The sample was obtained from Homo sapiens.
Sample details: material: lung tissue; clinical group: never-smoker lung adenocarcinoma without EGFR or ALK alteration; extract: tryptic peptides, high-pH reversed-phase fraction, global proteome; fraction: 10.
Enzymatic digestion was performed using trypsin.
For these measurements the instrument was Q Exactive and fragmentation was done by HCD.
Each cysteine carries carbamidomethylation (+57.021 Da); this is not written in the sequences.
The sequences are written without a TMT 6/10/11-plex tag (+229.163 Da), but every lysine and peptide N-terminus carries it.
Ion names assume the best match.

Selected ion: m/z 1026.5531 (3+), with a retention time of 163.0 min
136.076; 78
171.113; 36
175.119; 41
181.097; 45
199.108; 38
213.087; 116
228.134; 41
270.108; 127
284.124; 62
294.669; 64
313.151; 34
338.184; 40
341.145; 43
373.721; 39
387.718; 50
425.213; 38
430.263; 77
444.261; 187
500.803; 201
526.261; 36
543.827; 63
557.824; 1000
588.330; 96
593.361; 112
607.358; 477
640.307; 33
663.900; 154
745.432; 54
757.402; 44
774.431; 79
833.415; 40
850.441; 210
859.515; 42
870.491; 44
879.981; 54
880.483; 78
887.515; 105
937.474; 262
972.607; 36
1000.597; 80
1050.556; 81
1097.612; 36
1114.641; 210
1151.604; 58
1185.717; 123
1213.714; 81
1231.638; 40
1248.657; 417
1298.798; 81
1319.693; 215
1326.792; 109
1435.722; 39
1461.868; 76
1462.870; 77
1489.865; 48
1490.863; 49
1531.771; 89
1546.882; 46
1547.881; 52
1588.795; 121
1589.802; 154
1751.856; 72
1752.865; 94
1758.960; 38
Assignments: {"imm. Y": 136.076, "PT-CO internal": 171.113, "y1": 175.119, "PT-H2O internal": 181.097, "PT internal": 199.108, "PD internal": 213.087, "LN internal": 228.134, "GPD internal": 270.108, "PDA internal": 284.124, "b3^2": 294.669, "y2": 338.184, "GPDA internal": 341.145, "b5^2": 387.718, "y3": 425.213, "b6^2": 444.261, "b7^2": 500.803, "y4": 526.261, "b8^2": 557.824, "b3": 588.330, "b9^2": 607.358, "y5": 640.307, "b10^2": 663.900, "b11^2": 745.432, "b5-NH3": 757.402, "b5": 774.431, "y7-NH3": 833.415, "y7": 850.441, "a6": 859.515, "b6-NH3": 870.491, "b14^2": 879.981, "b14^2 13C": 880.483, "b6": 887.515, "y8": 937.474, "a7": 972.607, "b7": 1000.597, "y9": 1050.556, "b8-NH3": 1097.612, "b8": 1114.641, "y10": 1151.604, "a9": 1185.717, "b9": 1213.714, "y11-NH3": 1231.638, "y11": 1248.657, "a10": 1298.798, "y12": 1319.693, "b10": 1326.792, "a11": 1461.868, "a11 13C": 1462.870, "b11": 1489.865, "b11 13C": 1490.863, "y14": 1531.771, "b12": 1546.882, "b12 13C": 1547.881, "y15": 1588.795, "y15 13C": 1589.802, "y16": 1751.856, "y16 13C": 1752.865, "b14": 1758.960}
Top hit: RSDSVILNVLYGPDAPTISPLNTSYR [near certain, 99%]
Chemical formula: C134[13C]4H222N35[15N]O43
Monoisotopic mass: 3076.6396 Da
Error: -0.7 ppm
Intensity explained: 95%
Backbone bonds with an ion: 20 of 25
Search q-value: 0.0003
Protein's organism: Homo sapiens
Neutral mass: 3076.637 Da
Order taken from the database: R1-D3, S4-V5, P13-D14, P20-L21